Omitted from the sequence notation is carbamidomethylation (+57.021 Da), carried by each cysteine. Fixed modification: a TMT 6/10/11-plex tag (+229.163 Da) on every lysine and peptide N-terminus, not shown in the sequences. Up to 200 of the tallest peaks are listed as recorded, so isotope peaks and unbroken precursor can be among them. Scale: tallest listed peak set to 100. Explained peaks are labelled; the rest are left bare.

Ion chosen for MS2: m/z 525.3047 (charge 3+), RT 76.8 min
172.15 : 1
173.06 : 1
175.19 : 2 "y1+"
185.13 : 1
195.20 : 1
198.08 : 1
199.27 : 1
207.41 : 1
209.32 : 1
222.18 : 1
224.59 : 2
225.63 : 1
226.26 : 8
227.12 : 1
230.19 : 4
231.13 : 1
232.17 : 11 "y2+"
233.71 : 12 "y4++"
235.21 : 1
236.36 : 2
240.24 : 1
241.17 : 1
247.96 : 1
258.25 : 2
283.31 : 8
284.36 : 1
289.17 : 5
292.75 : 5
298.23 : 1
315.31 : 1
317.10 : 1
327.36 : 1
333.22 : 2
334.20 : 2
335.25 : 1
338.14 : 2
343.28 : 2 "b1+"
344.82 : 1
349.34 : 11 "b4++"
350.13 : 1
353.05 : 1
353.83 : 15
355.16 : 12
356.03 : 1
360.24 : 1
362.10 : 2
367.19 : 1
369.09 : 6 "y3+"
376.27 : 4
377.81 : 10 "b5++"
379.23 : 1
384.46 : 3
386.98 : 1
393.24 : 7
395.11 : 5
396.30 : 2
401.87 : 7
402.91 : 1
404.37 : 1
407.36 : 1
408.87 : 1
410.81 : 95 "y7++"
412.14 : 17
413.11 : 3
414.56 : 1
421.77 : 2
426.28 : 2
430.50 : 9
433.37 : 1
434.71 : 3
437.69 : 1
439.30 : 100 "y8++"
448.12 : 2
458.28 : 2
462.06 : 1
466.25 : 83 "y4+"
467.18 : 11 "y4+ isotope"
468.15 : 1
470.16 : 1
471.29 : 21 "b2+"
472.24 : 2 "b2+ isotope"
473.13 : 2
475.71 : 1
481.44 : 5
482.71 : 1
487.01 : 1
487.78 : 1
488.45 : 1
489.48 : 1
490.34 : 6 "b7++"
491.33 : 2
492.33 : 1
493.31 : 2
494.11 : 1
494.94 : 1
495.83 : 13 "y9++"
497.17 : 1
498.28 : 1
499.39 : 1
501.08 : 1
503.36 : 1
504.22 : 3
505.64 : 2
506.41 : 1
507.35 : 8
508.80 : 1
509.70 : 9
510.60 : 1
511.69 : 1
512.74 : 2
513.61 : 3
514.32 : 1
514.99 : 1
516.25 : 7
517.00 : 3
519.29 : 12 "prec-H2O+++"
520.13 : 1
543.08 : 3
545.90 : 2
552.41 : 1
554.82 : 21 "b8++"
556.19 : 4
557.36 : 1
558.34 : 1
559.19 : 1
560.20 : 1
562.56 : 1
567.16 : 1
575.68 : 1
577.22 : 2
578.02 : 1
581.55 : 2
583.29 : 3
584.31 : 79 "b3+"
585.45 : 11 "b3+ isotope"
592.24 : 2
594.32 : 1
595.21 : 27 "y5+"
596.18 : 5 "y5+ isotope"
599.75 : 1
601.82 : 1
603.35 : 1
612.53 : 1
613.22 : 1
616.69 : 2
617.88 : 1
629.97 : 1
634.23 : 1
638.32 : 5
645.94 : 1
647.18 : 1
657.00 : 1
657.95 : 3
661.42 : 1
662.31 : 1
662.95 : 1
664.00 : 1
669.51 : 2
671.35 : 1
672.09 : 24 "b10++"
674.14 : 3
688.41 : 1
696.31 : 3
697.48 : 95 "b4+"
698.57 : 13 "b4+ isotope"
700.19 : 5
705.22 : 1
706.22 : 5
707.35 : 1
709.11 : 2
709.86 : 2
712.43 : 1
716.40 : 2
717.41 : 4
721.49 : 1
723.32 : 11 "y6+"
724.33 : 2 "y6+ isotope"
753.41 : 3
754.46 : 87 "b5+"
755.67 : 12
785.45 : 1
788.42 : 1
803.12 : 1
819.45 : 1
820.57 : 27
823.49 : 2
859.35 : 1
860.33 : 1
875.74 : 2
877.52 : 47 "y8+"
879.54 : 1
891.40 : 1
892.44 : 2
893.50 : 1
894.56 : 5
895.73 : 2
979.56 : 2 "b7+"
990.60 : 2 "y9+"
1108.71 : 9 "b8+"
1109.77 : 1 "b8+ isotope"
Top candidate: LQLLGPQEPHGR
Conf.: very strong
Not ruled out: n/a
Modifications: only the fixed ones
Formula: C67[13C]4H117N20[15N]O19
Backbone bonds with an ion: 11 of 11
Protein: Cysteine desulfurase (PAPYR_6160, A0ABQ8UIG4)
Protein positions: 435-446
Organism: Paratrimastix pyriformis
Measured neutral mass: 1572.892 Da
Residues the ladder does not order: none

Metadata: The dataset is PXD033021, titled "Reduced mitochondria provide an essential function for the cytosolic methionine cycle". The sample comes from Paratrimastix pyriformis. Recorded for this sample: material: cells; tmt channels: differential centrifugation subcellular fractions (LOPIT). Enzyme used for proteolysis: trypsin. Note that the data were acquired on Orbitrap Fusion with CID fragmentation. MS2 resolution: low (0.5 m/z tolerance).